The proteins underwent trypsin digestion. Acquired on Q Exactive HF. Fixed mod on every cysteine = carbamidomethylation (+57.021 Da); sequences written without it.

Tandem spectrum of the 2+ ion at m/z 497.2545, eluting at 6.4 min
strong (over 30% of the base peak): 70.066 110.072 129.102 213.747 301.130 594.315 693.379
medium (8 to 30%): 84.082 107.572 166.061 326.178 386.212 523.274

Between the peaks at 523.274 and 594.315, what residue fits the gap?
gap=71.041; residue=alanine (A); residue mass=71.037

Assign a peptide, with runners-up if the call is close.
YHVAHPGGR
How sure: 99%
Other contenders: none

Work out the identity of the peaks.
y(4)+ = 386.212; y(5)+ +H = 523.274; y(6)+ +A = 594.315; y(7)+ +V = 693.379; b(2)+ +YH = 301.130; Imm-P = 70.066; Imm-H = 110.072

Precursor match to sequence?
The error is +0.4 ppm relative to the theoretical m/z of 497.2543.

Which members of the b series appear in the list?
b2.